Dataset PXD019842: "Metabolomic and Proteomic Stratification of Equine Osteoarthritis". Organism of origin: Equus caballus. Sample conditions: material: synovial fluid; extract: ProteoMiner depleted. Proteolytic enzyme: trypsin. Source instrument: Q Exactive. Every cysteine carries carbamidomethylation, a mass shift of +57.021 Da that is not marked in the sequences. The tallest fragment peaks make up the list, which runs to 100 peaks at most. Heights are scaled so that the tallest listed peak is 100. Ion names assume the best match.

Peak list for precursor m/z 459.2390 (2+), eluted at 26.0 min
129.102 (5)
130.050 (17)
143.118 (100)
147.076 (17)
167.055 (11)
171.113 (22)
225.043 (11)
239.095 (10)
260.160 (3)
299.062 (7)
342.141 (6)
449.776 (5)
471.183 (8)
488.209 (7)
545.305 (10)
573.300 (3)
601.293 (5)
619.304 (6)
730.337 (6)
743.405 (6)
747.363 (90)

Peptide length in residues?
The peptide is 8 residues long.

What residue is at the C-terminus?
Glutamine, i.e. Q.

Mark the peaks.
143.12 = a2, 747.36 = y6, 171.11 = b2, 130.05 = y1-NH3, 147.08 = y1, 545.31 = y4, 488.21 = SDRE internal, 730.34 = y6-NH3, 260.16 = y2

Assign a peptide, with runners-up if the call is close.
AVSDRELQ (prob. 98%)

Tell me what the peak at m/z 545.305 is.
Ion: y4. m/z: 545.305. Corresponds to the last 4 residues (RELQ), charge 1+.

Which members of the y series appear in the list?
y1, y2, y4 and y6.

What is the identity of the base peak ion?
It is a2 at m/z 143.118: the first 2 residues (AV), charge 1+, minus CO.

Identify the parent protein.
Clusterin (CLU, Q29482), residues 24 to 31.